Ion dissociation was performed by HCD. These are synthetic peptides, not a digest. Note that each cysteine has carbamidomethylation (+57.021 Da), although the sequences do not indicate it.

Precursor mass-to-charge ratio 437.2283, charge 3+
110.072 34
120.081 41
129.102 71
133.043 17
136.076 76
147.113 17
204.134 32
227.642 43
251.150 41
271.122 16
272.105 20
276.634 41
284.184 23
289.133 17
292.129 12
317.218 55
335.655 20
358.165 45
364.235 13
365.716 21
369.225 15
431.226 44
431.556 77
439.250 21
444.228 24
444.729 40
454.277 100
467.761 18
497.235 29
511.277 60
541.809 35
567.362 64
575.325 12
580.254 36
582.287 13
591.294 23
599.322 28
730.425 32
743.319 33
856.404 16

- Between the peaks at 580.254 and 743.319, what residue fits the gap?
  It works out to 163.065, which fits tyrosine (Y) (residue mass 163.063).

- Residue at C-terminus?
  Lysine, i.e. K.

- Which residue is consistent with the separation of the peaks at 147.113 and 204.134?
  The gap is 57.021, which matches glycine (G), residue mass 57.021.

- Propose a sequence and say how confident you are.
    CKSGFYLHLGK: high

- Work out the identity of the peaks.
  imm H: 110.072
imm F: 120.081
y1-H2O: 129.102
a1: 133.043
imm Y: 136.076
y1: 147.113
y2: 204.134
y4++: 227.642
LH internal: 251.150
b2-H2O: 271.122
b2-NH3: 272.105
y5++: 284.184
b2: 289.133
SGF internal: 292.129
y3: 317.218
LHL internal: 364.235
y6++: 365.716
p-H2O+++: 431.226
p-NH3+++: 431.556
y7++: 439.250
y4: 454.277
y8++: 467.761
b8++: 497.235
y9++: 511.277
y5: 567.362
y10++: 575.325
b5: 580.254
b10++: 582.287
y6: 730.425
b6: 743.319
b7: 856.404

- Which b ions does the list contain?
  b2, b5, b6, b7, b8 and b10.